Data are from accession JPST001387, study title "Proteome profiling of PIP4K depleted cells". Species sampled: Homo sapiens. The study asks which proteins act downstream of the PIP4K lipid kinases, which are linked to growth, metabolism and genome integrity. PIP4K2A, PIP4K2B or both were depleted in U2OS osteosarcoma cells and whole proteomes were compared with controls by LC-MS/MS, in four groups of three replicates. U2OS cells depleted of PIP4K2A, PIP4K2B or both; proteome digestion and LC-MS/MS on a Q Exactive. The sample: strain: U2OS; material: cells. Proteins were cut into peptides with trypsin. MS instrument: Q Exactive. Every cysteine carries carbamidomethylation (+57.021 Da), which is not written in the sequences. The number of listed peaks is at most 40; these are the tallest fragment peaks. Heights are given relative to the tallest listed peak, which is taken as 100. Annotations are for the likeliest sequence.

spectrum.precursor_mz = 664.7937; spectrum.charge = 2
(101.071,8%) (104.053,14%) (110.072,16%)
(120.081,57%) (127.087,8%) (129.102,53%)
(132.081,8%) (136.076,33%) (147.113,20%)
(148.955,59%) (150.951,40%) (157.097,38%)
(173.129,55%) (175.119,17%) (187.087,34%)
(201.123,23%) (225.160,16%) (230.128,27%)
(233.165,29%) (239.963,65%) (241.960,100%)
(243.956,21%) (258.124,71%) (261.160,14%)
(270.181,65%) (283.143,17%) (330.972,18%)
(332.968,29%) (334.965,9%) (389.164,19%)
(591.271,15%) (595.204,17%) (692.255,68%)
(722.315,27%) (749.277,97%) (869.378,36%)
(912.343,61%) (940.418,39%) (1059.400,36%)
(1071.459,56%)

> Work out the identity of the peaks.
y1 (175.119) | y5 (591.271) | y6 (722.315) | y7 (869.378) | y8 (940.418) | y9 (1071.459) | b2 (258.124) | b3 (389.164) | a2 (230.128) | immonium M (104.053) | immonium F (120.081)

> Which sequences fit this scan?
AWMAFMSEAER
Assignment confidence: confident, 99%

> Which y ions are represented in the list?
y1, y5, y6, y7, y8 and y9.

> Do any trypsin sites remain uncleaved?
It has none.

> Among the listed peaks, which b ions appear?
b2 and b3.

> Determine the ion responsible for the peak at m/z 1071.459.
It is y9 at m/z 1071.459: the last 9 residues (MAFMSEAER), charge 1+.